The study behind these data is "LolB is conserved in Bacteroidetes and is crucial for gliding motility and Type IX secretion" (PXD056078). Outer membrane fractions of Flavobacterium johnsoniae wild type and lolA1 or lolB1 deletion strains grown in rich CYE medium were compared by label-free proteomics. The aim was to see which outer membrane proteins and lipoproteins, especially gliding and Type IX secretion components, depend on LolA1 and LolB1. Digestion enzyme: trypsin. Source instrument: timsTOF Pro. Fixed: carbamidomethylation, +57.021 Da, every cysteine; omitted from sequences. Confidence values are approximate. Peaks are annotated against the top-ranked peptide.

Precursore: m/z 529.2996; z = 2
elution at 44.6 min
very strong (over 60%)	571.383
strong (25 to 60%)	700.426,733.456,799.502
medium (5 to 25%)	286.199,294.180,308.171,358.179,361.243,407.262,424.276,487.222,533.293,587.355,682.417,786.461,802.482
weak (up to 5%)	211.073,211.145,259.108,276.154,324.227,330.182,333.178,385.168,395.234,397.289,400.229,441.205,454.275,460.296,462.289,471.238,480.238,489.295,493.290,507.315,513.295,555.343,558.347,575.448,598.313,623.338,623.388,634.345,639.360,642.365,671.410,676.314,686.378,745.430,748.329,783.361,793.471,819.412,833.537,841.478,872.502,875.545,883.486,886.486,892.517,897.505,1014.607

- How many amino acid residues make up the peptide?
  9 residues.

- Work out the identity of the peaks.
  {"571.383": "y5", "700.426": "y6", "799.502": "y7", "682.417": "y6-H2O", "361.243": "y3", "286.199": "y5(2+)", "487.222": "b4", "358.179": "b3", "211.145": "PL internal", "330.182": "a3", "259.108": "b2", "324.227": "PLI internal"}

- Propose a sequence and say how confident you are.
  {"[Gln->pyro-Glu]-QFVEPLITK": "secure"}